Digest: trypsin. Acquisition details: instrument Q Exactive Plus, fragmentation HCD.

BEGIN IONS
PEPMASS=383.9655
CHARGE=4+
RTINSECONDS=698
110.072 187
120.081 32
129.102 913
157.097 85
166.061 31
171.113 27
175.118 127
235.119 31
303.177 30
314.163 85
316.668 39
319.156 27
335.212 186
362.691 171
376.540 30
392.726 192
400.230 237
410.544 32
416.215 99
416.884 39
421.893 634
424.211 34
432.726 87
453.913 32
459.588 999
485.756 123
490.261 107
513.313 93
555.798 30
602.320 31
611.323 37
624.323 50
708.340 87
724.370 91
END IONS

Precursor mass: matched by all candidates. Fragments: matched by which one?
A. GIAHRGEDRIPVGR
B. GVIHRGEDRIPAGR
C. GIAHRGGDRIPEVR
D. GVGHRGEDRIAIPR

The answer is GVIHRGEDRIPAGR, option B. The number of matched b and y ions is 2 for A, 10 for B, 2 for C and 3 for D.

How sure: firm, 99%
What each peak is:
mz,ion
175.118,y1
303.177,y3
400.230,y4
513.313,y5
335.212,y6 2+
392.726,y7 2+
485.756,y9 2+
421.893,y11 3+
459.588,y12 3+
157.097,b2
424.211,b8-NH3 2+
129.102,a2
110.072,H immonium